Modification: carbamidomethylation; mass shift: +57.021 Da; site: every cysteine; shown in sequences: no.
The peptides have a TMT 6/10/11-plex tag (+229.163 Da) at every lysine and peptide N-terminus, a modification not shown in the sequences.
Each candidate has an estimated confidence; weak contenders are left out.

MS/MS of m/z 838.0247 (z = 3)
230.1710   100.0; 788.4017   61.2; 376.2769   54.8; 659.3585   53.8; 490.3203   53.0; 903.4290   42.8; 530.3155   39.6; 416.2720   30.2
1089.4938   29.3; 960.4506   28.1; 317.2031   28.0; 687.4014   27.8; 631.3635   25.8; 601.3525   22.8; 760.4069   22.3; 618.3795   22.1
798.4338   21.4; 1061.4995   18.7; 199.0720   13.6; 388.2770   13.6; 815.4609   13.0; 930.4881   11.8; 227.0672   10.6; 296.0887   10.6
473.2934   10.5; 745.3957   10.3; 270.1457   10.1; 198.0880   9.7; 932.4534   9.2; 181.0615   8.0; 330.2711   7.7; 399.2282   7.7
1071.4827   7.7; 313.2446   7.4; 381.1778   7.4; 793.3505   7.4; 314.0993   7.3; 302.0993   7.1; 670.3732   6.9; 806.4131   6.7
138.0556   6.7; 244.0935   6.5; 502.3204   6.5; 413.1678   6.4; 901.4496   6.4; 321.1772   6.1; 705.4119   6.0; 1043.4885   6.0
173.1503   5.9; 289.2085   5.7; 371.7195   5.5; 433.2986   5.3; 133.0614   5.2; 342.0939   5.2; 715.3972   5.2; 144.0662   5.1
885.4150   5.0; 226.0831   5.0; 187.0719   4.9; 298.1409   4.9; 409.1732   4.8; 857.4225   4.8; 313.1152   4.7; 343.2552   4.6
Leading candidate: none found
Precursor neutral mass: 2511.052 Da

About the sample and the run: Origin (species): Mus musculus. The sample: strain: C57BL/6J; material: pancreatic islets.